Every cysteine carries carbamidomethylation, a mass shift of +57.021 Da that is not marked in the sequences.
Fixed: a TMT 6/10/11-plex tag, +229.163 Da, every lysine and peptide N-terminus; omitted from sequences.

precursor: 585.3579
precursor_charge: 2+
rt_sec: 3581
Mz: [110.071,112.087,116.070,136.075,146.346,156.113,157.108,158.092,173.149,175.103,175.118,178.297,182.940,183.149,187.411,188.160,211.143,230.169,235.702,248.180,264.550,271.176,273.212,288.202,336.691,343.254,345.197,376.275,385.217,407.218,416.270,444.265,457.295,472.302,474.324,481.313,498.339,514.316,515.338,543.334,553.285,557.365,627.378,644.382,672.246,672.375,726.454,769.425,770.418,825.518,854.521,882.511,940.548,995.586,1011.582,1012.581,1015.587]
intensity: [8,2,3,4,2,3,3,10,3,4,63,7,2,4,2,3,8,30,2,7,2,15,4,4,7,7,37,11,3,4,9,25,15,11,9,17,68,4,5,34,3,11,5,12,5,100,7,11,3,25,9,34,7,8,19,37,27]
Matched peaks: R-NH3 immonium = 112.087, y1-H2O = 157.108, y1-NH3 = 158.092, y1 = 175.118, PL-CO internal = 183.149, PL internal = 211.143, tag ion = 230.169, y2-NH3 = 271.176, y2 = 288.202, b1 = 345.197, a2 = 416.270, b2 = 444.265, y4-NH3 = 481.313, y4 = 498.339, a3 = 515.338, b3 = 543.334, y5 = 627.378, a4 = 644.382, b4 = 672.375, y6 = 726.454, b5 = 769.425, y7 = 825.518, a6 = 854.521, b6 = 882.511
Proposed peptide: DVVEPLLR (confidence 0.99)
Formula: C50[13C]4H93N12[15N]O15
Precursor error: -0.5 ppm
Share of listed intensity explained: 68%
Backbone bonds with an ion: 7 of 7
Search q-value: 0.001
Precursor neutral mass: 1168.701 Da

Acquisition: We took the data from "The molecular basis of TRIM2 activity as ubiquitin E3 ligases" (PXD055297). Organisms in this study: Homo sapiens and Mus musculus. Sample conditions: method: TMT isobaric labelling, high pH reversed-phase fractionation, nanoLC-MS/MS DDA; fraction: fraction 10. The peptides come from proteins digested with trypsin. Precursors were fragmented using HCD.